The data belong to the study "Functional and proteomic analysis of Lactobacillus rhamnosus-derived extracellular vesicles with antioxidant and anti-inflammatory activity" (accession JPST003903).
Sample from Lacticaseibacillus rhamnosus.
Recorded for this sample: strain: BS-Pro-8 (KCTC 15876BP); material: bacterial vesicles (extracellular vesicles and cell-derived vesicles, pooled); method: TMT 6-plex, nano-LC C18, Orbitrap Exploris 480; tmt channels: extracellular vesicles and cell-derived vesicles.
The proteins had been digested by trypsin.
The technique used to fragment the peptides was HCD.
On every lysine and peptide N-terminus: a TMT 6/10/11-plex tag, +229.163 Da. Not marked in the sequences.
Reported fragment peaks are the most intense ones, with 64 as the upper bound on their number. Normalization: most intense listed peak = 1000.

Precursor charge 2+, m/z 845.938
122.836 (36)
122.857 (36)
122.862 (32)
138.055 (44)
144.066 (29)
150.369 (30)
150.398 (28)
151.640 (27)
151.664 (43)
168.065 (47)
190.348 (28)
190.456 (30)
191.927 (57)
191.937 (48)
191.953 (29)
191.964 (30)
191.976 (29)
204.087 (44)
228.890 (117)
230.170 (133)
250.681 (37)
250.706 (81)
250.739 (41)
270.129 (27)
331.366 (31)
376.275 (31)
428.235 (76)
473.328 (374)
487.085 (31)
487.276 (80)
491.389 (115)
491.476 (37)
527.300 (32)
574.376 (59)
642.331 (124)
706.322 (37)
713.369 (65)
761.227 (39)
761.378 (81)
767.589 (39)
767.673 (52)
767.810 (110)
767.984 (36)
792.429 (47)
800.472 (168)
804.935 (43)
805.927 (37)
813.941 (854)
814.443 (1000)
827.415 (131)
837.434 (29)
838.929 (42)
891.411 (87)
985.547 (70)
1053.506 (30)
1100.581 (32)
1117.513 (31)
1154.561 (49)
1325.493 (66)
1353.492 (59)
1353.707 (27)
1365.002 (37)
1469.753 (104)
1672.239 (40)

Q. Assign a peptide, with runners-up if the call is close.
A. M[Oxidation]DVDANPETPK
Estimated confidence: near certain, 99%
Other contenders: none in contention

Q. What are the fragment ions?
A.
intact tag 230.170
y1 376.275
b2-CH4SO 428.235
y2 473.328
b3-CH4SO 527.300
y3 574.376
b4-CH4SO 642.331
b4 706.322
b5-CH4SO 713.369
y5 800.472
precursor-CH4SO(2+) 813.941
precursor-CH4SO(2+)+i 814.443
precursor-NH3(2+) 837.434
b6 891.411
y7 985.547
b8-CH4SO 1053.506
y8 1100.581
b8 1117.513

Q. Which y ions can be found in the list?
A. y1, y2, y3, y5, y7 and y8.

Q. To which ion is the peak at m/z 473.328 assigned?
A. That peak, m/z 473.328, is y2: the last 2 residues (PK), charge 1+.